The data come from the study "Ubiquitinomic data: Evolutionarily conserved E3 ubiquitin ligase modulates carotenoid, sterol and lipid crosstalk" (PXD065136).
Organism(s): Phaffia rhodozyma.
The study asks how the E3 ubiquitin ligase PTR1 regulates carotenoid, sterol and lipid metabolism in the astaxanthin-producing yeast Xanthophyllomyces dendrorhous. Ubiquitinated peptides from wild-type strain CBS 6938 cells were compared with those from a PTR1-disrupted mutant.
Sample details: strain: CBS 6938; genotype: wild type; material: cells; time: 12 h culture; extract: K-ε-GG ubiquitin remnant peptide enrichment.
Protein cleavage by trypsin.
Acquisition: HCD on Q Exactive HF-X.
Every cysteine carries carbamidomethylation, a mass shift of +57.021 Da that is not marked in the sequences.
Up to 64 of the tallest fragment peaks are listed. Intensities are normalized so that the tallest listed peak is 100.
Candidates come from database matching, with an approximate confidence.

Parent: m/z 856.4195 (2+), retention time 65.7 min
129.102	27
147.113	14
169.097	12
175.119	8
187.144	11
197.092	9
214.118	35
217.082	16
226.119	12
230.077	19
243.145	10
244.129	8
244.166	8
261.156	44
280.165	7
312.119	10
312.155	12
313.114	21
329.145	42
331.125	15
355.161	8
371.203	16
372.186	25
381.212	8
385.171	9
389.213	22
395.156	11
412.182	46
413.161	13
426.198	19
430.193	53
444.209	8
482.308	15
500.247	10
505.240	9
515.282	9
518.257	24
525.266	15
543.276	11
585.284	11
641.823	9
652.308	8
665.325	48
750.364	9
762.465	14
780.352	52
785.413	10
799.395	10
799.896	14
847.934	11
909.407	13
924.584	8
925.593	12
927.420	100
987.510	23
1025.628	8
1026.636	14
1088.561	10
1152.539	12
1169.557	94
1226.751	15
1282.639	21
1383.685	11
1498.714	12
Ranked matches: {"VNDTIK[+114.0429]FDFEQNK": 0.99}
Monoisotopic mass: 1710.8213 Da
Precursor error: +1.8 ppm
Cleavages seen: 11 of 12
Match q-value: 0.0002
Precursor neutral mass: 1710.824 Da
Peak identities: y1-H2O (129.102), y1 (147.113), b2-NH3 (197.092), b2 (214.118), int(DT) (217.082), int(ND) (230.077), y2-H2O (243.145), y2-NH3 (244.129), y2 (261.156), b3-NH3 (312.119), int(NDT-H2O) (313.114), b3 (329.145), int(NDT) (331.125), y3-H2O (371.203), y3-NH3 (372.186), y3 (389.213), b4-H2O (412.182), b4-NH3 (413.161), b4 (430.193), int(NDTI) (444.209), y4-H2O (500.247), int(K[+114.0429]FD) (505.240), a5 (515.282), y4 (518.257), b5-H2O (525.266), b5 (543.276), y8++ (585.284), y9++ (641.823), int(K[+114.0429]FDF) (652.308), y5 (665.325), y6 (780.352), b6 (785.413), y7-H2O (909.407), y7 (927.420), y8-NH3 (1152.539), y8 (1169.557), y9 (1282.639), y10 (1383.685), y11 (1498.714)